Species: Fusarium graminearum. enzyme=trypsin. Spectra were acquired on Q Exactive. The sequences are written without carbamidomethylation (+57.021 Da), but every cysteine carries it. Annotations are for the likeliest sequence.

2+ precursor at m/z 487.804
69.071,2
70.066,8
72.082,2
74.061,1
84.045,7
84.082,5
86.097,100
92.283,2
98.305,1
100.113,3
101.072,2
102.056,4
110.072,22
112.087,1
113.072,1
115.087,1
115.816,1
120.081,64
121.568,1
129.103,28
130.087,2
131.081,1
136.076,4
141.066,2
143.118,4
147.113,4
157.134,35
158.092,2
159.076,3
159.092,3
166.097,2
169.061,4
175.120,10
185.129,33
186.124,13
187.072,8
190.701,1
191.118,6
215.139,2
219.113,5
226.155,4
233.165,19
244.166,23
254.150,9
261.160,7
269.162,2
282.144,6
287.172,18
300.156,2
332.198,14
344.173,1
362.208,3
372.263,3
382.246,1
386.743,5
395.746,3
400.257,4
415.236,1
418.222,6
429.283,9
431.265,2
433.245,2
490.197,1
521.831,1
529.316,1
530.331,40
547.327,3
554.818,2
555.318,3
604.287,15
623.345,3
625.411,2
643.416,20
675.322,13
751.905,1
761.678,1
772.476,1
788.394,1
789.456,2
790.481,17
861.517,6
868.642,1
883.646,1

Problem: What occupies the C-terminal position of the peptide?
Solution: K, lysine.

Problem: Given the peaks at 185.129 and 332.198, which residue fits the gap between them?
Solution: gap=147.069; residue=phenylalanine (F); residue mass=147.068

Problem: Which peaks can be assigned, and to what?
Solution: {"147.113": "y1 +K", "244.166": "y2 +P", "372.263": "y3 +K", "429.283": "y4 +G", "530.331": "y5 +T", "643.416": "y6 +L", "790.481": "y7 +F", "395.746": "y7²⁺", "861.517": "y8 +A", "431.265": "y8²⁺", "185.129": "b2 +LA", "332.198": "b3 +F", "129.103": "y1-H2O", "130.087": "y1-NH3", "226.155": "y2-H2O", "625.411": "y6-H2O", "772.476": "y7-H2O", "386.743": "y7-H2O²⁺", "157.134": "a2", "131.081": "int. TG-CO", "141.066": "int. TG-H2O", "159.076": "int. TG", "186.124": "int. GK", "191.118": "int. AF-CO", "215.139": "int. LT", "219.113": "int. AF", "233.165": "int. FL-CO", "261.160": "int. FL", "269.162": "int. TGK-H2O", "287.172": "int. TGK", "362.208": "int. FLT", "400.257": "int. LTGK", "433.245": "int. AFLT", "70.066": "imm. P", "74.061": "imm. T", "84.082": "imm. K-NH3", "86.097": "imm. L/I", "120.081": "imm. F"}

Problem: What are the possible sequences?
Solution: LAFLTGKPK
Confidence: 99%
Further peaks fit a co-eluting peptide: EGIADAGWR, 2+, precursor 487.74. Ions: y1 175.120, b2 187.072, b3 300.156, y3 418.222, y5 604.287, y6 675.322